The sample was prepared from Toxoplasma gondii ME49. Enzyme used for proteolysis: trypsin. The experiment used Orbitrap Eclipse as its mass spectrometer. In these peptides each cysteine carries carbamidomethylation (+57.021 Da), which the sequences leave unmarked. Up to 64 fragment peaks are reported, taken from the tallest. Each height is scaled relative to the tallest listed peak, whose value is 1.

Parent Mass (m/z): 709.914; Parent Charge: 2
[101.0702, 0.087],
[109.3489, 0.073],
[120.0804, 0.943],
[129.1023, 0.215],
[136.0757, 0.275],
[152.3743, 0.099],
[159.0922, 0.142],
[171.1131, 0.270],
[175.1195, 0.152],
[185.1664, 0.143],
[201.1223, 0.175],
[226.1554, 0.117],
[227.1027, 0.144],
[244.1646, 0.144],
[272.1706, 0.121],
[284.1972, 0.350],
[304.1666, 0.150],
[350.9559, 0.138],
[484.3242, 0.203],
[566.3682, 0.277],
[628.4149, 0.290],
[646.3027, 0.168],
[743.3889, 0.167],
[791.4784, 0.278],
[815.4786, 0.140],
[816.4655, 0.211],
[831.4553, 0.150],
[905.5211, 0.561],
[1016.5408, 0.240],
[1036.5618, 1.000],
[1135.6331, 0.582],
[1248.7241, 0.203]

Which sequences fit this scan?
VAIVMNYILQVR
ID confidence: confident

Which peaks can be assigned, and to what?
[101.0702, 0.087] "immonium Q",
[109.3489, 0.073] "n/a",
[120.0804, 0.943] "n/a",
[129.1023, 0.215] "n/a",
[136.0757, 0.275] "immonium Y",
[152.3743, 0.099] "n/a",
[159.0922, 0.142] "n/a",
[171.1131, 0.270] "b2",
[175.1195, 0.152] "y1",
[185.1664, 0.143] "n/a",
[201.1223, 0.175] "n/a",
[226.1554, 0.117] "n/a",
[227.1027, 0.144] "n/a",
[244.1646, 0.144] "n/a",
[272.1706, 0.121] "n/a",
[284.1972, 0.350] "b3",
[304.1666, 0.150] "n/a",
[350.9559, 0.138] "n/a",
[484.3242, 0.203] "n/a",
[566.3682, 0.277] "n/a",
[628.4149, 0.290] "y5",
[646.3027, 0.168] "n/a",
[743.3889, 0.167] "n/a",
[791.4784, 0.278] "y6",
[815.4786, 0.140] "n/a",
[816.4655, 0.211] "n/a",
[831.4553, 0.150] "n/a",
[905.5211, 0.561] "y7",
[1016.5408, 0.240] "n/a",
[1036.5618, 1.000] "y8",
[1135.6331, 0.582] "y9",
[1248.7241, 0.203] "y10"

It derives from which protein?
S1/P1nuclease (TGME49_240280, A0A125YMH3), residues 330 to 341.